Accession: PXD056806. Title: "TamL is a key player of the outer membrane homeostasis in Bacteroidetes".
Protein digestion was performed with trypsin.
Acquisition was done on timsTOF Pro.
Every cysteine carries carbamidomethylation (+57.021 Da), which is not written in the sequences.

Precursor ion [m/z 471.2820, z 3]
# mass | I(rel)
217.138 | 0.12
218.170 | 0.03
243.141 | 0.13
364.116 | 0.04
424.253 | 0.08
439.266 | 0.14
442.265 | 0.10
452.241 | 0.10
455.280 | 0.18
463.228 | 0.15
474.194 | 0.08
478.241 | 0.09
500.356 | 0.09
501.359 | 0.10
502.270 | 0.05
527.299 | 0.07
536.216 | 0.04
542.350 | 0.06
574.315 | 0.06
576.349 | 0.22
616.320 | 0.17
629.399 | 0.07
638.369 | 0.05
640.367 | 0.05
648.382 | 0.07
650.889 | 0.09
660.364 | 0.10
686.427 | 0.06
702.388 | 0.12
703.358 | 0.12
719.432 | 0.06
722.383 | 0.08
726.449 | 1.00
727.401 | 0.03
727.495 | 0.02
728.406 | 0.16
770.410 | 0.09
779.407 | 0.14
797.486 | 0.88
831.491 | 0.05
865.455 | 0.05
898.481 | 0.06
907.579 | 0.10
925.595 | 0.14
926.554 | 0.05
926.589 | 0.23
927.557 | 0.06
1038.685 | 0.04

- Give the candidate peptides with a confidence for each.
  LMEIKAPEVILR
Estimated probability: 99%

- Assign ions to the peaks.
  a(2)	217.138
internal-EIKA	442.265
y(4)	500.356
internal-MEIK	502.270
y(5)	629.399
y(6)	726.449
y(7)	797.486
y(8)-H2O	907.579
y(8)	925.595
y(9)	1038.685

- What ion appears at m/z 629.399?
  It is y(5) at m/z 629.399: the last 5 residues (EVILR), charge 1+.

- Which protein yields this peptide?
  DNA-directed RNA polymerase subunit beta' (rpoC, A5FIJ4), residues 303 to 314.